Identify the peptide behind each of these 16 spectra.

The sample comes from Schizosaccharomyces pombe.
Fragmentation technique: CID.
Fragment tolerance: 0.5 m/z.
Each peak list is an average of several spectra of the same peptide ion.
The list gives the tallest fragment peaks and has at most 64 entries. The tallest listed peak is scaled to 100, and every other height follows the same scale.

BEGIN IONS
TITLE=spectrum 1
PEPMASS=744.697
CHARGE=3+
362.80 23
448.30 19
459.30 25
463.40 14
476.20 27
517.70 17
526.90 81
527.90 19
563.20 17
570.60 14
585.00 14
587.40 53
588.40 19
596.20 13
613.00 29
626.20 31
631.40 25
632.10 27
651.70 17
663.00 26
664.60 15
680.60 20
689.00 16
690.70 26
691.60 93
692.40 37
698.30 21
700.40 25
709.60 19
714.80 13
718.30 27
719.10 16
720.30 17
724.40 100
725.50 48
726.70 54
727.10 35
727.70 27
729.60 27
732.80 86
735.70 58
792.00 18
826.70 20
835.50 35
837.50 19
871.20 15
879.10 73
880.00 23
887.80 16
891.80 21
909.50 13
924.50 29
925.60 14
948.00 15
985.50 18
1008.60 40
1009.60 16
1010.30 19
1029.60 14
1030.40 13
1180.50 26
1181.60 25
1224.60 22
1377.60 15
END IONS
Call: Q(-17.03)NLHSSSTAVGDGASIHQNVAR
Match confidence: 0.99
Order taken from the database: Q1-H4, S7-A9, G11-D12, G13-A14, N19-A21
Annotated peaks:
| m/z | ion |
|---|---|
| 459.30 | y4 |
| 587.40 | y5 |
| 724.40 | y6 |
| 362.80 | y6^2 |
| 837.50 | y7 |
| 924.50 | y8 |
| 526.90 | y10^2 |
| 1224.60 | y12 |
| 613.00 | y12^2 |
| 792.00 | y16^2 |
| 835.50 | y17^2 |
| 879.10 | y18^2 |
| 476.20 | b4 |
| 563.20 | b5 |
| 909.50 | b9 |
| 1008.60 | b10 |
| 1180.50 | b12 |
| 1029.60 | b21^2 |
| 720.30 | b7-NH3 |
| 698.30 | b15^2 or y14^2 |
| 1377.60 | b15-H2O or y14-NH3 |
| 588.40 | y5 isotope |
| 725.50 | y6 isotope |
| 925.60 | y8 isotope |
| 1009.60 | b10 isotope |

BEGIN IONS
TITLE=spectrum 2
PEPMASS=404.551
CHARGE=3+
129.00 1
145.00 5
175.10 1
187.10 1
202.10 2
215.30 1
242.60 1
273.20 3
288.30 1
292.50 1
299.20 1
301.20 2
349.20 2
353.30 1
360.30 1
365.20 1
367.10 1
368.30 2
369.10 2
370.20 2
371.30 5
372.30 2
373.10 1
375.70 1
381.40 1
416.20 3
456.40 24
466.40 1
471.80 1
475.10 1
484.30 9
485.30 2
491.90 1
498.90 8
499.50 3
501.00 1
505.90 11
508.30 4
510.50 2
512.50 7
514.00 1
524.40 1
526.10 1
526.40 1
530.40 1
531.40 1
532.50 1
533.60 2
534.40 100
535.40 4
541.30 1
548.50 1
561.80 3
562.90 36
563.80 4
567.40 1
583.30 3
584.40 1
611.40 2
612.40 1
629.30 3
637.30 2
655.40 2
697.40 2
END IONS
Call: SGGVDVNVISHK
Match confidence: 0.99
Order taken from the database: S10-K12
Annotated peaks:
| m/z | ion |
|---|---|
| 371.30 | y3 |
| 484.30 | y4 |
| 583.30 | y5 |
| 697.40 | y6 |
| 349.20 | y6^2 |
| 456.40 | y8^2 |
| 505.90 | y9^2 |
| 534.40 | y10^2 |
| 562.90 | y11^2 |
| 145.00 | b2 |
| 202.10 | b3 |
| 301.20 | b4 |
| 416.20 | b5 |
| 629.30 | b7 |
| 273.20 | a4 |
| 372.30 | y3 isotope |
| 485.30 | y4 isotope |
| 584.40 | y5 isotope |

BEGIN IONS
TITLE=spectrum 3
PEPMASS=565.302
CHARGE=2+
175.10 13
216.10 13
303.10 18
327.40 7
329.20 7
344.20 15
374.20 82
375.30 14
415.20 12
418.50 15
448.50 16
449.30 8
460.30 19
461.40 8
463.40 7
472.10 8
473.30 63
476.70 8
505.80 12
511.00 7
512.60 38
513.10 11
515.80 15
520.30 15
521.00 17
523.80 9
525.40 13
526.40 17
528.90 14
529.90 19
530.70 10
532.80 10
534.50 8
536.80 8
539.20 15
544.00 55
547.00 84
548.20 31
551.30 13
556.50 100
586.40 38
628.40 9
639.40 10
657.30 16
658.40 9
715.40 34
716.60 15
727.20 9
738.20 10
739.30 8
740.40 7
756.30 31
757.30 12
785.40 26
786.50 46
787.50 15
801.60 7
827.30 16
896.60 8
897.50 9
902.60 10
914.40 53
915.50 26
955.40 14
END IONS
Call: SQQAELVAQR
Match confidence: 0.99
Order taken from the database: S1-Q2
Annotated peaks:
| m/z | ion |
|---|---|
| 175.10 | y1 |
| 303.10 | y2 |
| 374.20 | y3 |
| 473.30 | y4 |
| 586.40 | y5 |
| 715.40 | y6 |
| 786.50 | y7 |
| 914.40 | y8 |
| 216.10 | b2 |
| 344.20 | b3 |
| 415.20 | b4 |
| 544.00 | b5 |
| 657.30 | b6 |
| 756.30 | b7 |
| 827.30 | b8 |
| 955.40 | b9 |
| 896.60 | y8-H2O |
| 897.50 | y8-NH3 |
| 639.40 | b6-H2O |
| 556.50 | p-H2O^2 |
| 375.30 | y3 isotope |
| 716.60 | y6 isotope |
| 757.30 | b7 isotope |
| 787.50 | y7 isotope |
| 915.50 | y8 isotope |

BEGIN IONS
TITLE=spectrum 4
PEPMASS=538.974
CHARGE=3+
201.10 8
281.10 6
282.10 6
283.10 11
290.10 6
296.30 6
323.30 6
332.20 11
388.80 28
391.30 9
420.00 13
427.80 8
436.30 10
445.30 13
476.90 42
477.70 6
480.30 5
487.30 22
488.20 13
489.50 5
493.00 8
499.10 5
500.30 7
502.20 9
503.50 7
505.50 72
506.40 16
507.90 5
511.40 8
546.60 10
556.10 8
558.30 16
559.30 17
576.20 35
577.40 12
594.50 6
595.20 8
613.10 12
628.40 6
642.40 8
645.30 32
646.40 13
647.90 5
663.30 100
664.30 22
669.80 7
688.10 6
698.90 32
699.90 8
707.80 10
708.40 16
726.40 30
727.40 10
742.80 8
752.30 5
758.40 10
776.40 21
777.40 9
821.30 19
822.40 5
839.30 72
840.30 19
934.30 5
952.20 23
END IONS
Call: LSLADLILISANTDR
Match confidence: 0.99
Order taken from the database: L1-S2, L3-D5, D14-R15
Annotated peaks:
| m/z | ion |
|---|---|
| 290.10 | y2 |
| 391.30 | y3 |
| 505.50 | y4 |
| 576.20 | y5 |
| 663.30 | y6 |
| 332.20 | y6^2 |
| 776.40 | y7 |
| 388.80 | y7^2 |
| 445.30 | y8^2 |
| 502.20 | y9^2 |
| 707.80 | y13^2 |
| 201.10 | b2 |
| 500.30 | b5 |
| 726.40 | b7 |
| 839.30 | b8 |
| 476.90 | b9^2 |
| 436.30 | y8-H2O^2 |
| 698.90 | y13-H2O^2 |
| 595.20 | b6-H2O |
| 511.40 | b10-H2O^2 |
| 558.30 | y10^2 or y5-H2O |
| 613.10 | b12^2 or b6 |
| 506.40 | y4 isotope |
| 664.30 | y6 isotope |
| 727.40 | b7 isotope |
| 777.40 | y7 isotope |
| 840.30 | b8 isotope |

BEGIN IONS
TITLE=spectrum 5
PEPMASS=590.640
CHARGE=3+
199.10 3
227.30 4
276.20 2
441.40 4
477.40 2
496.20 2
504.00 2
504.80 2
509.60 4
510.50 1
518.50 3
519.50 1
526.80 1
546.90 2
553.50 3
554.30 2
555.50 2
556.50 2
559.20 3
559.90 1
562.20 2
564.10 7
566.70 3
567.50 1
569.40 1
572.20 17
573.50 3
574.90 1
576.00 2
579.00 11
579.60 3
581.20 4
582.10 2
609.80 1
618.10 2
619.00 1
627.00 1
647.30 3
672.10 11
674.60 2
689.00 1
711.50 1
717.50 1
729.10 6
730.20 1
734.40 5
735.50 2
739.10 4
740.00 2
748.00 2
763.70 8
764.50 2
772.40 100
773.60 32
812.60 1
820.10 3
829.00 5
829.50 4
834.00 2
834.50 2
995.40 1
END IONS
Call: LLSNPLHNFSELEEK
Match confidence: 0.99
Order taken from the database: P5-L6, H7-N8, L12-K15
Annotated peaks:
| m/z | ion |
|---|---|
| 518.50 | y4 |
| 647.30 | y5 |
| 734.40 | y6 |
| 441.40 | y7^2 |
| 566.70 | y9^2 |
| 672.10 | y11^2 |
| 729.10 | y12^2 |
| 772.40 | y13^2 |
| 829.00 | y14^2 |
| 227.30 | b2 |
| 763.70 | y13-H2O^2 |
| 820.10 | y14-H2O^2 |
| 739.10 | b13-H2O^2 |
| 199.10 | a2 |
| 519.50 | y4 isotope |
| 735.50 | y6 isotope |

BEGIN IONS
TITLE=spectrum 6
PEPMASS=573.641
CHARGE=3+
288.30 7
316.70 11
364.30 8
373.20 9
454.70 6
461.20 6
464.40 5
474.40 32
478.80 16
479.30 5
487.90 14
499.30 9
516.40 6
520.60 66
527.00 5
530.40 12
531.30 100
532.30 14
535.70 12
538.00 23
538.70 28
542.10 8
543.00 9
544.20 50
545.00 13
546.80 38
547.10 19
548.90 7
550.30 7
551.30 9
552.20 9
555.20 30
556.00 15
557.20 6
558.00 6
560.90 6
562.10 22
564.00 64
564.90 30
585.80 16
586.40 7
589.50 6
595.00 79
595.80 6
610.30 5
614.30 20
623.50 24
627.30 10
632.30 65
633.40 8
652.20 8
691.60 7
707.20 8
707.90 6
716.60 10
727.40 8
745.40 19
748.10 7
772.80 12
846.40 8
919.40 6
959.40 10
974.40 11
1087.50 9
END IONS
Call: KLEQQPSYITGGELR
Match confidence: 0.99
Order taken from the database: K1-Q4, P6-S7, G12-E13
Annotated peaks:
| m/z | ion |
|---|---|
| 288.30 | y2 |
| 474.40 | y4 |
| 531.30 | y5 |
| 632.30 | y6 |
| 316.70 | y6^2 |
| 745.40 | y7 |
| 373.20 | y7^2 |
| 454.70 | y8^2 |
| 546.80 | y10^2 |
| 499.30 | b4 |
| 627.30 | b5 |
| 974.40 | b8 |
| 487.90 | b8^2 |
| 1087.50 | b9 |
| 544.20 | b9^2 |
| 595.00 | b10^2 |
| 623.50 | b11^2 |
| 716.60 | b13^2 |
| 772.80 | b14^2 |
| 364.30 | y7-H2O^2 |
| 610.30 | b5-NH3 |
| 478.80 | b8-H2O^2 |
| 585.80 | b10-H2O^2 |
| 614.30 | y6-H2O or b11-H2O^2 |
| 532.30 | y5 isotope |
| 633.40 | y6 isotope |

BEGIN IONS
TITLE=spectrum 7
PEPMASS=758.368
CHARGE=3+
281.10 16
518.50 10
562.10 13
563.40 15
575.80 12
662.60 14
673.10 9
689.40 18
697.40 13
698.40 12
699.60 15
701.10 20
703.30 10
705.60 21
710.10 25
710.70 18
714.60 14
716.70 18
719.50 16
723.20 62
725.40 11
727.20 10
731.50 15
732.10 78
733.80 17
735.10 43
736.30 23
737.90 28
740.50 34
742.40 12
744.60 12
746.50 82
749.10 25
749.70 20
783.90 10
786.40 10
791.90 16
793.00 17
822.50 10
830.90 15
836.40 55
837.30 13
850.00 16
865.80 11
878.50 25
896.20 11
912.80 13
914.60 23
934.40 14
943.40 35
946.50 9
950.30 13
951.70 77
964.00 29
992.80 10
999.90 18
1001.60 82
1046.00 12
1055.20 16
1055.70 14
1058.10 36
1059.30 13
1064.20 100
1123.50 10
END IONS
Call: SAIVFNAHFYSSIM(+15.99)NEVAEK
Match confidence: 0.99
Order taken from the database: S1-A2, N6-A7, H8-Y10, S11-I13, A18-E19
Annotated peaks:
| m/z | ion |
|---|---|
| 689.40 | y6 |
| 836.40 | y7 |
| 1123.50 | y10 |
| 878.50 | y15^2 |
| 951.70 | y16^2 |
| 1001.60 | y17^2 |
| 1058.10 | y18^2 |
| 703.30 | b7 |
| 575.80 | b10^2 |
| 719.50 | b13^2 |
| 793.00 | b14^2 |
| 850.00 | b15^2 |
| 914.60 | b16^2 |
| 964.00 | b17^2 |
| 1064.20 | b19^2 |
| 822.50 | b8-H2O |
| 837.30 | y7 isotope |

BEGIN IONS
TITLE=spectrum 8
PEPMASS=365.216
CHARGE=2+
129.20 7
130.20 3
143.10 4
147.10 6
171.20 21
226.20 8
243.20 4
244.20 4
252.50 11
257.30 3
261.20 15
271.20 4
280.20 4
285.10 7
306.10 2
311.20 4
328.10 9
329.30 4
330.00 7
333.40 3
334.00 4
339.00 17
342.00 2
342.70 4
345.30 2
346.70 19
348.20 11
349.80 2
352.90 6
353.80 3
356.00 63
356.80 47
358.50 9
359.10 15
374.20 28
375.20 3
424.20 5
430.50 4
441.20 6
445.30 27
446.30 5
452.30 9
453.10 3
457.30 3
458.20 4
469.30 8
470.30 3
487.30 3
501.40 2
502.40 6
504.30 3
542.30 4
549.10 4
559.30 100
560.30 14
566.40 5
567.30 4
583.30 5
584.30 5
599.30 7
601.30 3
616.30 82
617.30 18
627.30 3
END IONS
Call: LGNAINK
Match confidence: 0.99
Order taken from the database: none
Annotated peaks:
| m/z | ion |
|---|---|
| 147.10 | y1 |
| 261.20 | y2 |
| 374.20 | y3 |
| 445.30 | y4 |
| 559.30 | y5 |
| 616.30 | y6 |
| 171.20 | b2 |
| 285.10 | b3 |
| 469.30 | b5 |
| 583.30 | b6 |
| 542.30 | y5-NH3 |
| 599.30 | y6-NH3 |
| 452.30 | b5-NH3 |
| 143.10 | a2 |
| 356.00 | p-H2O^2 |
| 375.20 | y3 isotope |
| 446.30 | y4 isotope |
| 453.10 | b5-NH3 isotope |
| 470.30 | b5 isotope |
| 560.30 | y5 isotope |
| 617.30 | y6 isotope |

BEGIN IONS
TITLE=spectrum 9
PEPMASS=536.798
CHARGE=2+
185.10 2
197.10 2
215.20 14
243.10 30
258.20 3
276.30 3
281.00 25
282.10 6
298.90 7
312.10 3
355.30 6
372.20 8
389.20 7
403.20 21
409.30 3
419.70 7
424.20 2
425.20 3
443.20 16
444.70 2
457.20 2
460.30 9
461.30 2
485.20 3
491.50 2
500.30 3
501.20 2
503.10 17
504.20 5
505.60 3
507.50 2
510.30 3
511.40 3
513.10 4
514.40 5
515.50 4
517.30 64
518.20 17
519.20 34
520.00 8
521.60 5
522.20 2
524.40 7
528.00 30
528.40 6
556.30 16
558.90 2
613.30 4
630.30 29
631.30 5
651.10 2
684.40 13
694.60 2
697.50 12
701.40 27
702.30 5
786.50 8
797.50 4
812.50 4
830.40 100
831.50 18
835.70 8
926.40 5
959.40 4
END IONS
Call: LEEAIGAIEK
Match confidence: 0.99
Order taken from the database: none
Annotated peaks:
| m/z | ion |
|---|---|
| 276.30 | y2 |
| 389.20 | y3 |
| 460.30 | y4 |
| 517.30 | y5 |
| 630.30 | y6 |
| 701.40 | y7 |
| 830.40 | y8 |
| 959.40 | y9 |
| 243.10 | b2 |
| 443.20 | b4 |
| 556.30 | b5 |
| 613.30 | b6 |
| 684.40 | b7 |
| 797.50 | b8 |
| 926.40 | b9 |
| 258.20 | y2-H2O |
| 500.30 | y5-NH3 |
| 812.50 | y8-H2O |
| 425.20 | b4-H2O |
| 215.20 | a2 |
| 528.00 | p-H2O^2 |
| 461.30 | y4 isotope |
| 518.20 | y5 isotope |
| 631.30 | y6 isotope |
| 702.30 | y7 isotope |
| 831.50 | y8 isotope |

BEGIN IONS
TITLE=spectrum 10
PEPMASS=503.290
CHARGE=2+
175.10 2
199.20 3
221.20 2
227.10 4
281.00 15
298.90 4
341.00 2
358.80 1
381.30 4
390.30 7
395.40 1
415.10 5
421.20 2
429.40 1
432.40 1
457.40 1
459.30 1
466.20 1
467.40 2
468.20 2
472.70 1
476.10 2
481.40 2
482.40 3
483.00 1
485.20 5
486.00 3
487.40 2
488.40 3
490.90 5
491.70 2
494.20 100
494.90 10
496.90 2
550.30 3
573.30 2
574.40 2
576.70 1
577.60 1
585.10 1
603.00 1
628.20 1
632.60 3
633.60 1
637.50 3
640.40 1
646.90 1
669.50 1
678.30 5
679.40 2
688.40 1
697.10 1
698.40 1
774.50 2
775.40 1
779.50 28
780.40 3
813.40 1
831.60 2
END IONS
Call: LLTQEFVR
Match confidence: 0.95
Order taken from the database: F6-R8
Annotated peaks:
| m/z | ion |
|---|---|
| 421.20 | y3 |
| 550.30 | y4 |
| 678.30 | y5 |
| 779.50 | y6 |
| 390.30 | y6^2 |
| 227.10 | b2 |
| 199.20 | a2 |
| 494.20 | p-H2O^2 |
| 679.40 | y5 isotope |
| 780.40 | y6 isotope |

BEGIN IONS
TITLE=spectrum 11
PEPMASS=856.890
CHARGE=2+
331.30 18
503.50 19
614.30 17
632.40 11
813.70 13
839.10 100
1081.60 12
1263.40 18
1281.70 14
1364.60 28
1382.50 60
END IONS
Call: Q(-17.03)NTPSQNEQAEATPSK
Match confidence: 0.90
Order taken from the database: Q1-A10, P14-K16
Annotated peaks:
| m/z | ion |
|---|---|
| 331.30 | y3 |
| 503.50 | y5 |
| 632.40 | y6 |
| 1081.60 | b10 |
| 1281.70 | b12 |
| 1382.50 | b13 |
| 614.30 | y6-H2O |
| 1364.60 | b13-H2O |

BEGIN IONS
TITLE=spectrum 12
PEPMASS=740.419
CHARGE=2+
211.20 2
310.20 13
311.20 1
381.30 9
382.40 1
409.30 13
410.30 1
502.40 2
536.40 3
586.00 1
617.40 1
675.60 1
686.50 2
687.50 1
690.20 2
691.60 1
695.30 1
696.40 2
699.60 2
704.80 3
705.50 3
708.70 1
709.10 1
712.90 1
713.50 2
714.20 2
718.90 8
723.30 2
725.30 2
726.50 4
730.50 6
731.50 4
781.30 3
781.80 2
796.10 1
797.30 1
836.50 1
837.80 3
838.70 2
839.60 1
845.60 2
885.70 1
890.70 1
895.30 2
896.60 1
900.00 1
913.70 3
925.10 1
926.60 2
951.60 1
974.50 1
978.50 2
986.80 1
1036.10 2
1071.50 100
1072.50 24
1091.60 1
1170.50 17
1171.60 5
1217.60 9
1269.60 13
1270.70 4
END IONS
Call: PLVVPEDIDLLEK
Match confidence: 0.99
Order taken from the database: P1-L2, P5-D7, I8-D9, L10-K13
Annotated peaks:
| m/z | ion |
|---|---|
| 502.40 | y4 |
| 730.50 | y6 |
| 1071.50 | y9 |
| 536.40 | y9^2 |
| 1170.50 | y10 |
| 1269.60 | y11 |
| 211.20 | b2 |
| 310.20 | b3 |
| 409.30 | b4 |
| 381.30 | a4 |
| 410.30 | b4 isotope |
| 1072.50 | y9 isotope |
| 1171.60 | y10 isotope |
| 1270.70 | y11 isotope |

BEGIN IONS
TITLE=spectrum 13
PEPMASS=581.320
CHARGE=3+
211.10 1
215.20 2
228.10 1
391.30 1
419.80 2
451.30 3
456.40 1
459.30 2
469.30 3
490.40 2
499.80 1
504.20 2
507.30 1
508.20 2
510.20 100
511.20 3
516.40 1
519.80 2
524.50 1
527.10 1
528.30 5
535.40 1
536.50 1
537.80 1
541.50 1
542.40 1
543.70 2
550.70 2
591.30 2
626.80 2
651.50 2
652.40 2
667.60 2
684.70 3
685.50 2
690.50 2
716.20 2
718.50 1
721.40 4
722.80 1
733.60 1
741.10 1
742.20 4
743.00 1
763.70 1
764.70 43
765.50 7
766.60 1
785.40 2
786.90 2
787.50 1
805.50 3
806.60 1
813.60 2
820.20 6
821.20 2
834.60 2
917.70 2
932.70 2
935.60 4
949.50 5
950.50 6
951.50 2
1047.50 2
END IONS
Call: LTPEQRLVDVTVSER
Match confidence: 0.99
Order taken from the database: L1-T2, P3-E4, Q5-V8, V12-R15
Annotated peaks:
| m/z | ion |
|---|---|
| 490.40 | y4 |
| 591.30 | y5 |
| 690.50 | y6 |
| 805.50 | y7 |
| 651.50 | y11^2 |
| 764.70 | y13^2 |
| 510.20 | y13^3 |
| 469.30 | b8^2 |
| 667.60 | b12-H2O^2 |
| 806.60 | y7 isotope |

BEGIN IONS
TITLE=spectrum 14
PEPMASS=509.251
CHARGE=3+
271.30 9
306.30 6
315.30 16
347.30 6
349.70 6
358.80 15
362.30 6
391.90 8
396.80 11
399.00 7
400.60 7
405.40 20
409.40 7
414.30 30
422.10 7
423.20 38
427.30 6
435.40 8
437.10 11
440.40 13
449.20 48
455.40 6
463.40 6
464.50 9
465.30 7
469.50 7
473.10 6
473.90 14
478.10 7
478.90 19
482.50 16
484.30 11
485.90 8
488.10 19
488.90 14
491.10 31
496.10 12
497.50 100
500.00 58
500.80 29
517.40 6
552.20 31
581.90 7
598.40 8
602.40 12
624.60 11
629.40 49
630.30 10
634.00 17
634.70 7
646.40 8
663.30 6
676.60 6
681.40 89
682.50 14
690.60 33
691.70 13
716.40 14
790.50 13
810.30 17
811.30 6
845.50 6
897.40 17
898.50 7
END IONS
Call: LRETESEEEYIK
Match confidence: 0.99
Order taken from the database: L1-E3
Annotated peaks:
| m/z | ion |
|---|---|
| 423.20 | y3 |
| 681.40 | y5 |
| 810.30 | y6 |
| 897.40 | y7 |
| 449.20 | y7^2 |
| 399.00 | b3 |
| 500.00 | b4 |
| 315.30 | b5^2 |
| 716.40 | b6 |
| 358.80 | b6^2 |
| 845.50 | b7 |
| 488.10 | b8^2 |
| 634.00 | b10^2 |
| 690.60 | b11^2 |
| 663.30 | y5-H2O |
| 414.30 | b7-H2O^2 |
| 478.90 | b8-H2O^2 |
| 552.20 | y4 or b9^2 |
| 682.50 | y5 isotope |
| 811.30 | y6 isotope |
| 898.50 | y7 isotope |

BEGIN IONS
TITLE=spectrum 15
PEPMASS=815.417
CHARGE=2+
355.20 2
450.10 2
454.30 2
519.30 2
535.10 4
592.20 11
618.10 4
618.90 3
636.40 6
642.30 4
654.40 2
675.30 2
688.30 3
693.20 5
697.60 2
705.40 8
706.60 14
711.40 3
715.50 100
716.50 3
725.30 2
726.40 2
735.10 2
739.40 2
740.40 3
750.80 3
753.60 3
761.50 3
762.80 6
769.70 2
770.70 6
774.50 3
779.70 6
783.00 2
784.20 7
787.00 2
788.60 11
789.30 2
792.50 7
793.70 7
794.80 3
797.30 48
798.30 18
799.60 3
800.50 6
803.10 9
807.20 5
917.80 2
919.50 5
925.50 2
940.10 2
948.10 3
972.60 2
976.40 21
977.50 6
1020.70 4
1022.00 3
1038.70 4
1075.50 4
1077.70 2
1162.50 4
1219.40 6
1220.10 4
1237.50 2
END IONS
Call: SLPLGSVGVDIGC(+57.02)GNGK
Match confidence: 0.99
Order taken from the database: S1-L2, P3-G5, V9-D10, C13-K17
Annotated peaks:
| m/z | ion |
|---|---|
| 535.10 | y5 |
| 592.20 | y6 |
| 705.40 | y7 |
| 919.50 | y9 |
| 976.40 | y10 |
| 1075.50 | y11 |
| 1162.50 | y12 |
| 715.50 | y15^2 |
| 654.40 | b7 |
| 711.40 | b8 |
| 925.50 | b10 |
| 1038.70 | b11 |
| 688.30 | y7-NH3 |
| 706.60 | y15-H2O^2 |
| 636.40 | b7-H2O |
| 792.50 | b9-H2O |
| 1020.70 | b11-H2O |
| 1077.70 | b12-H2O |
| 977.50 | y10 isotope |

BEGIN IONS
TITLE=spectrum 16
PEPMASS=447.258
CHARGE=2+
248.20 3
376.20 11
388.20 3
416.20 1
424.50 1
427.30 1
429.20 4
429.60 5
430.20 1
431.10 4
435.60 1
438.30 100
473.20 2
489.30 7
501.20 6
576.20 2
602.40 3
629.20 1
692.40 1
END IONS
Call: QYIIQTK
Match confidence: 0.99
Order taken from the database: Q1-Y2, T6-K7
Annotated peaks:
| m/z | ion |
|---|---|
| 248.20 | y2 |
| 376.20 | y3 |
| 489.30 | y4 |
| 602.40 | y5 |
| 388.20 | b3-NH3 |
| 501.20 | b4-NH3 |
| 438.30 | p-H2O^2 |